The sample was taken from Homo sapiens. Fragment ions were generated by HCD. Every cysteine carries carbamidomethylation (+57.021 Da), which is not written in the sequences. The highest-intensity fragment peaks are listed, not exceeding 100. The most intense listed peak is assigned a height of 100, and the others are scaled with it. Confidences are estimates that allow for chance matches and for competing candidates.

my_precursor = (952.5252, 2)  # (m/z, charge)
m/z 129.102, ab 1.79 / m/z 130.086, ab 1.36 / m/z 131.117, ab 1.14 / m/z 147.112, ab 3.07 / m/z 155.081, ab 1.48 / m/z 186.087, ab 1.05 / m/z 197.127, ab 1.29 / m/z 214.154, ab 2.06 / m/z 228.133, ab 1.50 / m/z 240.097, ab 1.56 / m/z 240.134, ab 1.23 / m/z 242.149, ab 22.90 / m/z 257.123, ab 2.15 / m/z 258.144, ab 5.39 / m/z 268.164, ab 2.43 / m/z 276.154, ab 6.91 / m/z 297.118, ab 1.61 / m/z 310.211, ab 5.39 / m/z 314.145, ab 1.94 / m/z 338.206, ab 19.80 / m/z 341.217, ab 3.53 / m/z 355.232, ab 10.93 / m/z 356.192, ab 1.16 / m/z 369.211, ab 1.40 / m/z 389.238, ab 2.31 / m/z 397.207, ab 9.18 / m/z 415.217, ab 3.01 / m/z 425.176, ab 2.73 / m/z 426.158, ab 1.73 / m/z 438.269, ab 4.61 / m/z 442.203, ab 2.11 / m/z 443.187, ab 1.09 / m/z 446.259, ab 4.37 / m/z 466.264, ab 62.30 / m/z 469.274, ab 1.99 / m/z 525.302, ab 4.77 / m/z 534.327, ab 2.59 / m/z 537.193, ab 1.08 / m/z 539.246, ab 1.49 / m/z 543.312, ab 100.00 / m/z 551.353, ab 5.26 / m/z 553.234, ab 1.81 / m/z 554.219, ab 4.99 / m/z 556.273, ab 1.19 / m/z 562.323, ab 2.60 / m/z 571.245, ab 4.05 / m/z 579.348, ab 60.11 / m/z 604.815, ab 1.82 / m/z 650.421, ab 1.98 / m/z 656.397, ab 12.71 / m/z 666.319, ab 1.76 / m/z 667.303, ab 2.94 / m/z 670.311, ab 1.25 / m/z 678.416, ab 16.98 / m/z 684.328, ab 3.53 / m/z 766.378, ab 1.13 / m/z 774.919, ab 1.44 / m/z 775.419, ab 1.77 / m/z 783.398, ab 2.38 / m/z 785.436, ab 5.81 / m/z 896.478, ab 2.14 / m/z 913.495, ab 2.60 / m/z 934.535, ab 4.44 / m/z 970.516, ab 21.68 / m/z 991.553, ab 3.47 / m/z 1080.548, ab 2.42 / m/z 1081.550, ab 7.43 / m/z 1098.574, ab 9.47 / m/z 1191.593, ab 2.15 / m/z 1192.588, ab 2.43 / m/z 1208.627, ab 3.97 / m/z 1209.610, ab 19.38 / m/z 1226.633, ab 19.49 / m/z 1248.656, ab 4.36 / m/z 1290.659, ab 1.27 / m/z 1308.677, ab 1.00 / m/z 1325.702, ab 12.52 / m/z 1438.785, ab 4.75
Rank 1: [-17.0265]-QLLQLVQQGQELPGLEK
Conf.: secure, 99%
Alternative assignments: none close
Theoretical neutral mass: 1903.0415 Da
Error: -3.0 ppm
From protein: Peroxisomal biogenesis factor 39 (PEX39, Q5I0X4)
Location: 23-39
Stretches of unproven order: Q1-L3
Fragment matches: 147.112 (y1 +K), 276.154 (y2 +E), 389.238 (y3 +L), 446.259 (y4 +G), 543.312 (y5 +P), 656.397 (y6 +L), 785.436 (y7 +E), 913.495 (y8 +Q), 970.516 (y9 +G), 1098.574 (y10 +Q), 1226.633 (y11 +Q), 1325.702 (y12 +V), 1438.785 (y13 +L), 338.206 (b3 +[-17.0265]-QLL), 466.264 (b4 +Q), 579.348 (b5 +L), 678.416 (b6 +V), 934.535 (b8 +QQ), 991.553 (b9 +G), 1248.656 (b11 +QE), 129.102 (y1-H2O), 130.086 (y1-NH3), 258.144 (y2-H2O), 525.302 (y5-H2O), 1081.550 (y10-NH3), 1208.627 (y11-H2O), 1209.610 (y11-NH3), 604.815 (y11-H2O²⁺), 1308.677 (y12-NH3), 774.919 (y14-H2O²⁺), 775.419 (y14-NH3²⁺), 562.323 (b5-NH3), 197.127 (a2), 310.211 (a3), 438.269 (a4), 551.353 (a5), 650.421 (a6), 155.081 (internal-PG), 186.087 (internal-QG), 214.154 (internal-LQ-CO), 228.133 (internal-VQ), 242.149 (internal-LQ), 257.123 (internal-QQ), 268.164 (internal-LPG), 314.145 (internal-QQG), 341.217 (internal-QLV), 355.232 (internal-LLQ), 356.192 (internal-VQQ), 397.207 (internal-ELPG), 442.203 (internal-QQGQ), 443.187 (internal-QGQE), 469.274 (internal-QLVQ)